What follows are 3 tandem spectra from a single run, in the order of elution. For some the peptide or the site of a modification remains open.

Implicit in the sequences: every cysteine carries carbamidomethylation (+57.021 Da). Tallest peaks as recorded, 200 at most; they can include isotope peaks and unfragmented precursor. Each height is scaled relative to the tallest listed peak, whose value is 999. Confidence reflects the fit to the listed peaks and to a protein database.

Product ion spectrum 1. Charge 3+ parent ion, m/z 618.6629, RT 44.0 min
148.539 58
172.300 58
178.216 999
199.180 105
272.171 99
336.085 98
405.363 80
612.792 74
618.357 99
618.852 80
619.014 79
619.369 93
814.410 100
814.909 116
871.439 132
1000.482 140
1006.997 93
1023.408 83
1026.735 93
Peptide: LLKEQEIEDQK(gg)NPR
Estimated confidence: 90%
Molecular formula: C78H132N24O28; Calculated monoisotopic mass: 1852.9643 Da; Matched intensity: 29%; Organism: Homo sapiens
Annotated peaks: 272.17 y2, 871.44 y6, 1000.48 y7, 814.41 y12²⁺, 612.79 y9-H2O²⁺, 199.18 a2, 814.91 y12²⁺ 13C

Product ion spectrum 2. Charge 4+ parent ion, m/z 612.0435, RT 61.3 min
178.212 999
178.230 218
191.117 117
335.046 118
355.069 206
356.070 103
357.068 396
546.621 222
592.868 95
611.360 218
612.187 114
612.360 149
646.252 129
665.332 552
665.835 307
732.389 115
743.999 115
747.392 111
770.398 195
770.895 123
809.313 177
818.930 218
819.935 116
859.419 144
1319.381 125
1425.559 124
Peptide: IEQCDYPPLPGEHYSEK(gg)LR
Estimated confidence: 60%
Annotated peaks: 665.33 y10²⁺, 770.40 y12²⁺, 818.93 y13²⁺, 646.25 b5, 809.31 b6, 665.84 y10²⁺ 13C, 770.90 y12²⁺ 13C

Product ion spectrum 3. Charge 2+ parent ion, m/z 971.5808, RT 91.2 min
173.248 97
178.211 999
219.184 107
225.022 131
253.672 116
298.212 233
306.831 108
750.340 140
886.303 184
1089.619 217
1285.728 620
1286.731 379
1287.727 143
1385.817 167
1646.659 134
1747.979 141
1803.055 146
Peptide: AIIIFVPVPQLK(gg)SFQK
Estimated confidence: 50%
Alternatives: AIIIFVPVPQLKSFQK(gg), probability 5%
Annotated peaks for the first candidate: 1089.62 y8, 1285.73 y10, 298.21 b3, 1286.73 y10 13C, 1287.73 y10 13C2

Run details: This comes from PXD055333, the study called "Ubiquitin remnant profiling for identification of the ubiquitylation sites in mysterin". Species of origin: Homo sapiens. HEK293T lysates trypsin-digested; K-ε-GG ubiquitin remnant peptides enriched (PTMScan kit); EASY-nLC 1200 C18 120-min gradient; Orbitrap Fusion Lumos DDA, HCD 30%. Experimental condition: strain: HEK293T; material: cells; extract: K-ε-GG ubiquitin remnant peptide enrichment. Peptides were generated by digestion with trypsin. How were the spectra acquired? On Orbitrap Fusion Lumos, using HCD.